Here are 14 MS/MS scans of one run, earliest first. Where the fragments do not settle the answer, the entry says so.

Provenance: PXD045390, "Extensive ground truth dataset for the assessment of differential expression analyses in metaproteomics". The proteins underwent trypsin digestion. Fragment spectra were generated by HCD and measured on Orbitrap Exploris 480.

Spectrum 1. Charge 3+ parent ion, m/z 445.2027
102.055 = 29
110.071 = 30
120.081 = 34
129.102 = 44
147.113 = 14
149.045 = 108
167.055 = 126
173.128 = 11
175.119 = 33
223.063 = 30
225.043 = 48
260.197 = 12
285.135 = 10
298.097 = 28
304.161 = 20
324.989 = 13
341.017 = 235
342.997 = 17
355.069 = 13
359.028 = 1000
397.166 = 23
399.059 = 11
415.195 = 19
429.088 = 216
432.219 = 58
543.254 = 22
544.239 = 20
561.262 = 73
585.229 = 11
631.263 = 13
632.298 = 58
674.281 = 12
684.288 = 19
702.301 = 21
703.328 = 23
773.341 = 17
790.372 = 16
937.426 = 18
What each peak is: 175.119 is y1, 304.161 is y2, 432.219 is y3, 561.262 is y4, 632.298 is y5, 703.328 is y6, 790.372 is y7, 937.426 is y8, 397.166 is b3, 544.239 is b4, 631.263 is b5, 702.301 is b6, 773.341 is b7, 415.195 is y3-NH3, 543.254 is y4-H2O, 684.288 is b6-H2O, 102.055 is imm E, 110.071 is imm H, 120.081 is imm F
Peptide: VC[Carbamidomethyl]HFSAAEQER (prob. 0.99)
Observed mass: 1332.586 Da

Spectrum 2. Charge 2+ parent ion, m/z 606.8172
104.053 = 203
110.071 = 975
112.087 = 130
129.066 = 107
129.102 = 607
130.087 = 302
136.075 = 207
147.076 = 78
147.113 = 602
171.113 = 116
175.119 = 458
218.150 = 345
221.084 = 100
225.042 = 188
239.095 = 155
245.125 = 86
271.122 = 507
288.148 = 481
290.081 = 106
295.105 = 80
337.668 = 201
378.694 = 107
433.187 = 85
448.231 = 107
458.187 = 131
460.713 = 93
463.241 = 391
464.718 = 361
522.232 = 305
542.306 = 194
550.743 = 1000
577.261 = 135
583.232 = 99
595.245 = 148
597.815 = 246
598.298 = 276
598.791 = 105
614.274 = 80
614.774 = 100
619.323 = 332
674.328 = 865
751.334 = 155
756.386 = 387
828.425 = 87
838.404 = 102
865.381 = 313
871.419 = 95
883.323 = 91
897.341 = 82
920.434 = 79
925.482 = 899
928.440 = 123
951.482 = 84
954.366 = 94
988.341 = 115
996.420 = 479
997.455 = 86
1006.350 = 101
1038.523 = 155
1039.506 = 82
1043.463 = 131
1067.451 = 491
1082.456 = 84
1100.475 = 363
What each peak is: 175.119 is y1, 828.425 is y9, 925.482 is y10, 463.241 is y10++, 288.148 is b2, 838.404 is b9, 951.482 is b10, 1038.523 is b11, 245.125 is y2-NH3, 542.306 is y6-H2O, 271.122 is b2-NH3, 597.815 is precursor-H2O++, 598.298 is precursor-NH3++, 104.053 is imm M, 112.087 is imm R-NH3
Peptide: MRPGPNGAGLSR (prob. 0.90)
Observed mass: 1211.620 Da
Likely interfering peptide: IGDGDHGVNMAK (2+), giving 147.113 is y1, 171.113 is b2, 218.150 is y2, 458.187 is b5, 595.245 is b6, 619.323 is y6, 751.334 is b8, 756.386 is y7, 865.381 is b9, 996.420 is b10, 1067.451 is b11, 1100.475 is y11

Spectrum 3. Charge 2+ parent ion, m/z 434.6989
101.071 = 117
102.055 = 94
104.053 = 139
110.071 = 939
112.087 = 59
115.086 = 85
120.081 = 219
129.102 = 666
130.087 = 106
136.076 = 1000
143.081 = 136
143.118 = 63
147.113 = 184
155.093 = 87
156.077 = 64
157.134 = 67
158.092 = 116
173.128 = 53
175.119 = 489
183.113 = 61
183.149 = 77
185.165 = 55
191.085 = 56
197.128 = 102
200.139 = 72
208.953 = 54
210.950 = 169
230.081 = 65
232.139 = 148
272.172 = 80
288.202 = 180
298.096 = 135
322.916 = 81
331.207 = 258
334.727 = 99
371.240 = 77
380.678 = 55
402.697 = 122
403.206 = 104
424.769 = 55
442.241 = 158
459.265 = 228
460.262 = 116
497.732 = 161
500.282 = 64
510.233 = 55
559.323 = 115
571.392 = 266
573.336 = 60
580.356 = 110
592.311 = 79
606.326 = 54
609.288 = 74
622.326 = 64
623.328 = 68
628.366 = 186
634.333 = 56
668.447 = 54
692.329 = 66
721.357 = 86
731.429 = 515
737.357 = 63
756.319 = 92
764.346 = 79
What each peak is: 147.113 is y1, 606.326 is y6, 721.357 is y7, 129.102 is y1-H2O, 130.087 is y1-NH3, 460.262 is y4-H2O, 402.697 is precursor-CH4SO++, 104.053 is imm M
Peptide: M[Oxidation]DGASLMK (prob. 0.70) / MDGASLM[Oxidation]K (prob. 0.20)
The doubt is over which residue is modified.
Observed mass: 867.383 Da

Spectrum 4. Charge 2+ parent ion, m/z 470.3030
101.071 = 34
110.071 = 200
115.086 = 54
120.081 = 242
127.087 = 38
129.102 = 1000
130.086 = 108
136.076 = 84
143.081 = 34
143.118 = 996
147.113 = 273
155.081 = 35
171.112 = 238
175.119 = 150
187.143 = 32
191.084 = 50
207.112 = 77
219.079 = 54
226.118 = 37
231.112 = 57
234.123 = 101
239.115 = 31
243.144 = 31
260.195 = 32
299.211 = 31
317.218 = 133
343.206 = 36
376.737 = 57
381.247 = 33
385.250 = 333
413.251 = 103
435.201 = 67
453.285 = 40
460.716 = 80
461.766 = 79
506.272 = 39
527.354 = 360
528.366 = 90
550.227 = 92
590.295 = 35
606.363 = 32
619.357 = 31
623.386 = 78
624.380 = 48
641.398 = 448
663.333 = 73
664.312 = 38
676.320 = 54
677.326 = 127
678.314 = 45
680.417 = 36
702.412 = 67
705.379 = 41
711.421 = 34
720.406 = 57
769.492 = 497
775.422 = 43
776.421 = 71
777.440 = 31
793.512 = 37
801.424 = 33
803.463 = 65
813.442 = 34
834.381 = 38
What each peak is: 147.113 is y1, 260.195 is y2, 317.218 is y3, 527.354 is y5, 641.398 is y6, 769.492 is y7, 385.250 is y7++, 171.112 is b2, 299.211 is b3, 413.251 is b4, 623.386 is b6, 129.102 is y1-H2O, 130.086 is y1-NH3, 376.737 is y7-NH3++, 606.363 is b6-NH3, 143.118 is a2, 243.144 is int(KN), 381.247 is int(PIGL), 453.285 is int(IKNP)
Peptide: GIKNPIGLK (prob. 0.99)
Observed mass: 938.591 Da

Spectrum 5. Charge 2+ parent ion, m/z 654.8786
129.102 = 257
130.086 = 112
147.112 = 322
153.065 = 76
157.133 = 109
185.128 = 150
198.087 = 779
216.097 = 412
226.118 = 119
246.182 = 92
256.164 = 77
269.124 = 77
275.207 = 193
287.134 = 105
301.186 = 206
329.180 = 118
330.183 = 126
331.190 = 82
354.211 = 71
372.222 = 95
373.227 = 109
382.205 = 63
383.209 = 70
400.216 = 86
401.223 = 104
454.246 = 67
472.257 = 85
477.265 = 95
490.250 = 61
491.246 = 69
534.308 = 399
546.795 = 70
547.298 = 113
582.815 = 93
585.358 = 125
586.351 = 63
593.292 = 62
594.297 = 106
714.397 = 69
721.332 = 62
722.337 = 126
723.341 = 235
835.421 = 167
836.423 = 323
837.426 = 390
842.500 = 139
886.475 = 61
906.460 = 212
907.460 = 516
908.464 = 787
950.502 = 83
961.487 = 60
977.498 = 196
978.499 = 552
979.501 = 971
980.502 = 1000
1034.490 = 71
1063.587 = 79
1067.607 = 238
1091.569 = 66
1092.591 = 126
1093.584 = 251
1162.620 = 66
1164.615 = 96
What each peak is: 147.112 is y1, 246.182 is y2, 585.358 is y5, 714.397 is y6, 842.500 is y7, 1067.607 is y9, 534.308 is y9++, 950.502 is b9, 1063.587 is b10, 129.102 is y1-H2O, 130.086 is y1-NH3, 477.265 is y8-NH3++
Peptide: AGLPQKEPELVK (prob. 0.90)
Observed mass: 1307.743 Da

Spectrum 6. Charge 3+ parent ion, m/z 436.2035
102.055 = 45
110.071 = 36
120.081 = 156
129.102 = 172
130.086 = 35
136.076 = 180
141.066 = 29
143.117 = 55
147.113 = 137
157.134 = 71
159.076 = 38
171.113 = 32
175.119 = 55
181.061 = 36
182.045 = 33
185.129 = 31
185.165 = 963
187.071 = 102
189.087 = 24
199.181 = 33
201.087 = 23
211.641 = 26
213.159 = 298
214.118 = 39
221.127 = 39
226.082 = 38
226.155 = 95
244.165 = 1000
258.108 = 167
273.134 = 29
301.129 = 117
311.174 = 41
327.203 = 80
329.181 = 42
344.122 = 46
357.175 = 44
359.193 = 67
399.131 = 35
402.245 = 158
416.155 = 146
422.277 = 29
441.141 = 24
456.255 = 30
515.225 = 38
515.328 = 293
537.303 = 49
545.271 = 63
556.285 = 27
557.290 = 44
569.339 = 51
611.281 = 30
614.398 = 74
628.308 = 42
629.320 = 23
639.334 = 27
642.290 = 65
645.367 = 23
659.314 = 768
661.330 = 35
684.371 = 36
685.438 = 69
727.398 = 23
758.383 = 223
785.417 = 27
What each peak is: 147.113 is y1, 422.277 is y3, 211.641 is y3++, 537.303 is y4, 684.371 is y5, 785.417 is y6, 129.102 is y1-H2O, 130.086 is y1-NH3, 226.082 is b2-H2O, 102.055 is a1, 120.081 is imm F, 136.076 is imm Y
Peptide: ENYDTFDFKK (prob. 0.90)
Observed mass: 1305.589 Da
Likely interfering peptide: LVNWDPK (2+), giving 213.159 is b2, 244.165 is y2, 327.203 is b3, 359.193 is y3, 545.271 is y4, 628.308 is b5, 659.314 is y5, 758.383 is y6

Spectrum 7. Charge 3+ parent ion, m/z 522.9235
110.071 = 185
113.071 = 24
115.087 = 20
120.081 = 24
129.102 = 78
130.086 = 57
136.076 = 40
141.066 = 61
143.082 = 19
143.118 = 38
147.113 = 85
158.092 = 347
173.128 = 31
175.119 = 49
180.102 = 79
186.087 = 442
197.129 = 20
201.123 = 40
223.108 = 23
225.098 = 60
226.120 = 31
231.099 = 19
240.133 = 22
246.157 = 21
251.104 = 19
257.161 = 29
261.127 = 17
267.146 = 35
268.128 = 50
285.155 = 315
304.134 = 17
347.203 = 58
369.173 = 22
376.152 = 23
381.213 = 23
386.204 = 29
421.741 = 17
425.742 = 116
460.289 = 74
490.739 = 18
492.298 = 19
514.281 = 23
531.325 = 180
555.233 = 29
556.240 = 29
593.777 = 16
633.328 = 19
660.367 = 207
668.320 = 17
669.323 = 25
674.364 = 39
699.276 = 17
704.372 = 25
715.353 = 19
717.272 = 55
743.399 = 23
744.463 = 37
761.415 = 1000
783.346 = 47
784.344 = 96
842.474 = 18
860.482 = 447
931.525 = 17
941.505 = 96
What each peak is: 147.113 is y1, 381.213 is y3, 425.742 is y7++, 715.353 is y12++, 225.098 is b2, 593.777 is b10++, 129.102 is y1-H2O, 130.086 is y1-NH3, 201.123 is y2-NH3, 699.276 is b6-H2O, 110.071 is imm H, 136.076 is imm Y
Peptide: HSYVDDIRAEYAK (prob. 0.90)
Observed mass: 1565.749 Da
Likely interfering peptide: LM[Oxidation]DIGC[Carbamidomethyl]YR (2+), giving 175.119 is y1, 261.127 is b2, 376.152 is b3, 555.233 is y4, 668.320 is y5, 783.346 is y6

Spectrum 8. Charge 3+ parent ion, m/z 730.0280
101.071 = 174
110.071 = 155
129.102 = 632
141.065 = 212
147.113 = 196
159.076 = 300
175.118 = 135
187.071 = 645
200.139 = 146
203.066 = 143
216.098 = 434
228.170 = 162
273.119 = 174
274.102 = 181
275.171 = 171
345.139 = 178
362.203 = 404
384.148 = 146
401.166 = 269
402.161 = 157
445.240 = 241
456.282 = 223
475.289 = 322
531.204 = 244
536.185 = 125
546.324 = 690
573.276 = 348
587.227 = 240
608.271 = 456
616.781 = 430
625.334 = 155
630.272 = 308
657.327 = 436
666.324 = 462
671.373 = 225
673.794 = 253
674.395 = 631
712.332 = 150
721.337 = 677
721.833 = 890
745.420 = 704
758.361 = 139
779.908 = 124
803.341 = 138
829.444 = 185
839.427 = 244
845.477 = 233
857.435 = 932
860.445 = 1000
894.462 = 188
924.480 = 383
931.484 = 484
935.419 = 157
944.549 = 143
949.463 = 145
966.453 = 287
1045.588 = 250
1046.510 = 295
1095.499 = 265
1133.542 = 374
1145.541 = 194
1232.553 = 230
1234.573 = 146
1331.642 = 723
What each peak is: 147.113 is y1, 275.171 is y3, 362.203 is y4, 475.289 is y5, 546.324 is y6, 745.420 is y8, 860.445 is y9, 931.484 is y10, 1046.510 is y11, 1133.542 is y12, 1331.642 is y14, 666.324 is y14++, 779.908 is y16++, 829.444 is y17++, 187.071 is b2, 274.102 is b3, 402.161 is b4, 531.204 is b5, 630.272 is b6, 758.361 is b7, 857.435 is b8, 129.102 is y1-H2O, 200.139 is y2-H2O, 384.148 is b4-H2O, 839.427 is b8-H2O, 159.076 is a2, 203.066 is int(DS), 216.098 is int(SQ), 228.170 is int(VK), 345.139 is int(SQE), 401.166 is int(PTSD), 456.282 is int(EVKV), 587.227 is int(PTSDAD), 101.071 is imm Q
Peptide: ADSQEVKVPTSDADAQALSGAK (prob. 0.99)
Observed mass: 2187.062 Da
Likely interfering peptide: VC[Carbamidomethyl]M[Oxidation]EPGIPDPNSK (2+), giving 445.240 is y4, 536.185 is b4, 803.341 is b7, 924.480 is y9

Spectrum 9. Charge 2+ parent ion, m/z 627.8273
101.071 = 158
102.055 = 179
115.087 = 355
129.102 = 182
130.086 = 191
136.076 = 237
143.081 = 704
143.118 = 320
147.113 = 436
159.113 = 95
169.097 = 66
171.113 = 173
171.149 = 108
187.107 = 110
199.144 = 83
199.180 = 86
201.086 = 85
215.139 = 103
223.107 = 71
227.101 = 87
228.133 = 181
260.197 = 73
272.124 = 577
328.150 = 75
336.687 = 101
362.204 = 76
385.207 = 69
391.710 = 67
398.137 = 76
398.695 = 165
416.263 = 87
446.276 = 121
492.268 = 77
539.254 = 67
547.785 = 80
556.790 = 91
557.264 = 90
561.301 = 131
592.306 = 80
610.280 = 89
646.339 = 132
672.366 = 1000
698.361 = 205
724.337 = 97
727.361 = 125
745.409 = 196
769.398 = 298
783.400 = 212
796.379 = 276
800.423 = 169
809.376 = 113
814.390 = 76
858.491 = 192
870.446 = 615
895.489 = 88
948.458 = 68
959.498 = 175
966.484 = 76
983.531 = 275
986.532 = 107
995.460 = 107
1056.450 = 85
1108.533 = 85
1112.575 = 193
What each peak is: 147.113 is y1, 260.197 is y2, 446.276 is y3, 561.301 is y4, 698.361 is y5, 769.398 is y6, 870.446 is y7, 983.531 is y8, 492.268 is y8++, 1112.575 is y9, 556.790 is y9++, 592.306 is y10++, 143.081 is b2, 272.124 is b3, 385.207 is b4, 809.376 is b8, 995.460 is b9, 1108.533 is b10, 129.102 is y1-H2O, 130.086 is y1-NH3, 547.785 is y9-H2O++, 115.087 is a2, 201.086 is int(AE), 215.139 is int(LT), 102.055 is imm E
Peptide: AAELTAHDWLK (prob. 0.99)
Observed mass: 1253.640 Da
Likely interfering peptide: AVPETASAAVSVQPAAASGAK (3+), giving 171.113 is b2, 362.204 is y4, 672.366 is y8, 727.361 is b8, 800.423 is y9, 986.532 is y11

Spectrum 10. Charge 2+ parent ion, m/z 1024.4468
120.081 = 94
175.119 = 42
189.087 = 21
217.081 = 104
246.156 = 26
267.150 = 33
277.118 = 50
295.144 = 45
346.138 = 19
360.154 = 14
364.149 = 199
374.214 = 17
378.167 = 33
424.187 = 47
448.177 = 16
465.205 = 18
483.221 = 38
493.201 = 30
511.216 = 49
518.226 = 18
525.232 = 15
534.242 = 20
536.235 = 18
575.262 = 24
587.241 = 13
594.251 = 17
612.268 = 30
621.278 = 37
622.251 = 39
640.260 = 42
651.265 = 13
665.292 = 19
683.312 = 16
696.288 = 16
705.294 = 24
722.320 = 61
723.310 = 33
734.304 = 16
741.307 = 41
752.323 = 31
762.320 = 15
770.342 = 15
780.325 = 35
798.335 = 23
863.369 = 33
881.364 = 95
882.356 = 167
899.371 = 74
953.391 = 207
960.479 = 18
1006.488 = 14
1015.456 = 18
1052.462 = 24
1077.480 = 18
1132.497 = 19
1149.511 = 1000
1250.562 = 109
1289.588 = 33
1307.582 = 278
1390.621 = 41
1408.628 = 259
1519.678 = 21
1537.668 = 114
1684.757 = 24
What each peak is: 175.119 is y1, 246.156 is y2, 374.214 is y3, 534.242 is y4, 621.278 is y5, 722.320 is y6, 882.356 is y7, 953.391 is y8, 1052.462 is y9, 1149.511 is y10, 575.262 is y10++, 1250.562 is y11, 1307.582 is y12, 1408.628 is y13, 1537.668 is y14, 1684.757 is y15, 217.081 is b2, 364.149 is b3, 511.216 is b4, 640.260 is b5, 741.307 is b6, 798.335 is b7, 899.371 is b8, 705.294 is y6-NH3, 518.226 is y9-NH3++, 1132.497 is y10-NH3, 1390.621 is y13-H2O, 346.138 is b3-H2O, 493.201 is b4-H2O, 622.251 is b5-H2O, 780.325 is b7-H2O, 881.364 is b8-H2O, 1077.480 is b10-H2O, 189.087 is a2, 483.221 is a4, 612.268 is a5, 267.150 is int(FF-CO), 277.118 is int(EF), 295.144 is int(FF), 360.154 is int(FET-H2O), 378.167 is int(FET), 424.187 is int(EFF), 525.232 is int(FFET), 120.081 is imm F
Peptide: SEFFETGTPVAC[Carbamidomethyl]TSC[Carbamidomethyl]QAR (prob. 0.99)
Observed mass: 2046.879 Da

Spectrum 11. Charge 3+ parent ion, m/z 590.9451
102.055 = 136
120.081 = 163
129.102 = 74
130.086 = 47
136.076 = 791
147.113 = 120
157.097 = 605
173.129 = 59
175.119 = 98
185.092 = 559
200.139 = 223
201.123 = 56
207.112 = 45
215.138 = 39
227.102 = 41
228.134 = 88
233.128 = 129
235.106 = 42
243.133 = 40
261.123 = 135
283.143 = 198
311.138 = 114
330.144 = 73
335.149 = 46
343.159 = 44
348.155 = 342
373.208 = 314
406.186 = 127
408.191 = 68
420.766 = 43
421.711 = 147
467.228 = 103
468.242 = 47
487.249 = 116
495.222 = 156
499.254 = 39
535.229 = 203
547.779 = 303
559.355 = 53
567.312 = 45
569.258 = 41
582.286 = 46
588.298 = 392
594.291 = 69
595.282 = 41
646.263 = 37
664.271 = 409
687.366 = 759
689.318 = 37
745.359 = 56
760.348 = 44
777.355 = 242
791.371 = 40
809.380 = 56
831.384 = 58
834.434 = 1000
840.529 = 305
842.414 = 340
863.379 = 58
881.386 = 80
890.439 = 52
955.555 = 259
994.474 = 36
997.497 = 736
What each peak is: 175.119 is y1, 335.149 is y2, 406.186 is y3, 535.229 is y4, 664.271 is y5, 777.355 is y6, 890.439 is y7, 201.123 is b2, 881.386 is b8, 994.474 is b9, 646.263 is y5-H2O, 863.379 is b8-H2O, 173.129 is a2, 102.055 is imm E, 136.076 is imm Y
Peptide: ISYATSEELLEEAC[Carbamidomethyl]R (prob. 0.99)
Observed mass: 1769.813 Da
Likely interfering peptide: FSEPDLAAVPGFGEAHK (3+), giving 147.113 is y1, 235.106 is b2, 689.318 is b6, 745.359 is y7, 760.348 is b7, 831.384 is b8, 842.414 is y8

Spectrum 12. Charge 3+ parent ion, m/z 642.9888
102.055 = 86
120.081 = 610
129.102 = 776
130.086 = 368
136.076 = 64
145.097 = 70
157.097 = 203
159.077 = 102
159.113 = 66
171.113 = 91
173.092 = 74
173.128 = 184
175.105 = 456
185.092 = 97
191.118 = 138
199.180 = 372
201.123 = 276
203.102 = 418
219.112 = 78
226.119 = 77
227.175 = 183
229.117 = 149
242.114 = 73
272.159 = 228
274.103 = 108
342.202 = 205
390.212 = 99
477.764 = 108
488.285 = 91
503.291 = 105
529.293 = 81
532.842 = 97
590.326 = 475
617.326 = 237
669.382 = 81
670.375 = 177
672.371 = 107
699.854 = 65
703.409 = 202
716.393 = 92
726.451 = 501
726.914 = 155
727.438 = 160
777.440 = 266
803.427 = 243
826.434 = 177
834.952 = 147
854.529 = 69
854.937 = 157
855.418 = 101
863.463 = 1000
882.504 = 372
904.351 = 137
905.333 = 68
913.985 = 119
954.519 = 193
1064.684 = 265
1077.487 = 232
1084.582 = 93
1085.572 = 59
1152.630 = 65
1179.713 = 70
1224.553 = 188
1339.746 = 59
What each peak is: 390.212 is y3, 503.291 is y4, 590.326 is y5, 703.409 is y6, 854.937 is y14++, 219.112 is b2, 1077.487 is b9, 1224.553 is b10, 191.118 is a2, 102.055 is imm E, 120.081 is imm F
Peptide: AFLTREDDEFLSLSQR (prob. 0.90)
Observed mass: 1925.945 Da

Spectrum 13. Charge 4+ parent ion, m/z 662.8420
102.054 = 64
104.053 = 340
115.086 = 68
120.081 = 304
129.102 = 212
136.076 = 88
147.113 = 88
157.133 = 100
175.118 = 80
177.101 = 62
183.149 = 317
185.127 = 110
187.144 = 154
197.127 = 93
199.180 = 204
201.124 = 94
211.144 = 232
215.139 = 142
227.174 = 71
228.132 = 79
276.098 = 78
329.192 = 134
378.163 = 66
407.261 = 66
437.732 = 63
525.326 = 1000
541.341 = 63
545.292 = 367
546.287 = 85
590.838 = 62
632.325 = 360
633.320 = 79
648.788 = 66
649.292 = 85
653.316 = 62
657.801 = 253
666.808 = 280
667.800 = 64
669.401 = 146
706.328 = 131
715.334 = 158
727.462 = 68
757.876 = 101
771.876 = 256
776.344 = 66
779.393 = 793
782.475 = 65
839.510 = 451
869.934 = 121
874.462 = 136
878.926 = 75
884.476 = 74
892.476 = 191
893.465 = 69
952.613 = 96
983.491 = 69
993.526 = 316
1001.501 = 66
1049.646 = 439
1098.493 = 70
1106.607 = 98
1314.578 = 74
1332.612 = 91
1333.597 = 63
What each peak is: 147.113 is y1, 545.292 is y5, 632.325 is y6, 779.393 is y7, 892.476 is y8, 993.526 is y9, 1106.607 is y10, 1332.612 is b12, 666.808 is b12++, 715.334 is b13++, 771.876 is b14++, 129.102 is y1-H2O, 874.462 is y8-H2O, 437.732 is y8-H2O++, 657.801 is b12-H2O++, 706.328 is b13-H2O++, 869.934 is b16-H2O++, 183.149 is int(PI-CO), 187.144 is int(IT-CO), 197.127 is int(IT-H2O), 199.180 is int(II-CO), 201.124 is int(TV), 211.144 is int(PI), 215.139 is int(IT), 227.174 is int(II), 102.054 is imm E, 120.081 is imm F, 136.076 is imm Y
Peptide: LKGYHETVDDSSPIITLFSPAETK (prob. 0.90)
Observed mass: 2647.339 Da
Likely interfering peptide: SGMPIGLQIVGPR (2+), giving 175.118 is y1, 329.192 is y3, 669.401 is y6, 839.510 is y8, 1049.646 is y10

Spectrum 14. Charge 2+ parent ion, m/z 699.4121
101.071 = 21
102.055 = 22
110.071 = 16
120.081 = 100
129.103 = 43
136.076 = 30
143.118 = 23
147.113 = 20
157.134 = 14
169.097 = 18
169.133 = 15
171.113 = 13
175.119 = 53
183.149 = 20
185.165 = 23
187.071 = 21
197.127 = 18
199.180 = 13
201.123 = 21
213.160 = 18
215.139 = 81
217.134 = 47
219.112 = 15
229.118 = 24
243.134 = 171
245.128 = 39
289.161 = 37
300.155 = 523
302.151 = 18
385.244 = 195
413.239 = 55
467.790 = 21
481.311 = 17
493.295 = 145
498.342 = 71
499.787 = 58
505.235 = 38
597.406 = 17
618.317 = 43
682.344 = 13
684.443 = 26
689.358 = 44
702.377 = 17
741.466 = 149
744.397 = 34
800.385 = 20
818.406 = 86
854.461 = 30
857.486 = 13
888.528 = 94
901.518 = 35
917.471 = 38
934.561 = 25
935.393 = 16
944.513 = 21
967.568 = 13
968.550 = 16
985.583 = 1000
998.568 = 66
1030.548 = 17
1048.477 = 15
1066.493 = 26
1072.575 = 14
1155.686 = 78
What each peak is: 175.119 is y1, 498.342 is y4, 597.406 is y5, 684.443 is y6, 741.466 is y7, 888.528 is y8, 985.583 is y9, 493.295 is y9++, 1155.686 is y11, 243.134 is b2, 300.155 is b3, 413.239 is b4, 481.311 is y4-NH3, 967.568 is y9-H2O, 968.550 is y9-NH3, 215.139 is a2, 385.244 is a4, 143.118 is int(GL-CO), 169.133 is int(VP-CO), 171.113 is int(GL), 187.071 is int(EG), 197.127 is int(VP), 217.134 is int(PF-CO), 245.128 is int(PF), 302.151 is int(PFG), 102.055 is imm E, 120.081 is imm F
Peptide: IEGLPFGSVPLIR (prob. 0.99)
Observed mass: 1396.810 Da
Likely interfering peptide: YEGYGPGGTAIIVEALTDNR (3+), giving 289.161 is y2, 505.235 is y4, 618.317 is y5, 689.358 is y6, 917.471 is y8, 1030.548 is y9